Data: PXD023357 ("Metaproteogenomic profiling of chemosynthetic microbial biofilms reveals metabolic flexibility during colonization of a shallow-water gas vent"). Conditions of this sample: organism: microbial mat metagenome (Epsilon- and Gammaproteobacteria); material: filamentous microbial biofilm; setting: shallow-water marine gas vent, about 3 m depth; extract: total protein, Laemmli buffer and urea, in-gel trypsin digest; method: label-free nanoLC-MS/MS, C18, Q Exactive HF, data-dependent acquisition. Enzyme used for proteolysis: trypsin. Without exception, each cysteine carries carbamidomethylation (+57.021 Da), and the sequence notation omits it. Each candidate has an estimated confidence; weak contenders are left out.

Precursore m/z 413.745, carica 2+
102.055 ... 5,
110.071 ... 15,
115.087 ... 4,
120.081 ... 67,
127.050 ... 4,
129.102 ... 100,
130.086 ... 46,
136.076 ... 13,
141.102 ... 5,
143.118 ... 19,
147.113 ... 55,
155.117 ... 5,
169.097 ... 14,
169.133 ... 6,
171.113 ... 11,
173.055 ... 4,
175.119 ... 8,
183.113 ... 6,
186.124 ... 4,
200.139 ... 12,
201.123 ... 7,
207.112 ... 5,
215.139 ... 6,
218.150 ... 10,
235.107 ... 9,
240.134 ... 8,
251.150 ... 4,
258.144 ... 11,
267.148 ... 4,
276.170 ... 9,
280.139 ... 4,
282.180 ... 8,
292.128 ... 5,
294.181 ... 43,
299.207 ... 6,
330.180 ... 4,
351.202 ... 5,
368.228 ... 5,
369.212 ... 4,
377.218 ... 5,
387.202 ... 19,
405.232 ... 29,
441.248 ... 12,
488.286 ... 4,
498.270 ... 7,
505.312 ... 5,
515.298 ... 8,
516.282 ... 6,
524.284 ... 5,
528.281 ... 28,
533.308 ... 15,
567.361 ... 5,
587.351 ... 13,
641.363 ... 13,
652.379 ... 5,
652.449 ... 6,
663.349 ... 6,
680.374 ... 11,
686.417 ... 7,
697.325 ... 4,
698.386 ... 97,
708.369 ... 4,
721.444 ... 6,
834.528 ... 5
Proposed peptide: KGISFFK
Estimated confidence: 0.99
Modified residues: none; Monoisotopic mass: 825.4749 Da; Matched intensity: 76%; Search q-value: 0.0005; Stretches of unproven order: none
Annotated peaks: 147.113: y1; 294.181: y2; 441.248: y3; 528.281: y4; 641.363: y5; 698.386: y6; 186.124: b2; 299.207: b3; 533.308: b5; 680.374: b6; 129.102: y1-18; 130.086: y1-17; 276.170: y2-18; 169.097: b2-17; 282.180: b3-17; 368.228: b4-18; 369.212: b4-17; 515.298: b5-18; 516.282: b5-17; 663.349: b6-17; 505.312: a5; 652.379: a6; 405.232: precursor-17^2; 143.118: internal GI-28; 171.113: internal GI; 183.113: internal IS-18; 201.123: internal IS; 207.112: internal SF-28; 235.107: internal SF; 240.134: internal GIS-18; 258.144: internal GIS; 120.081: immonium F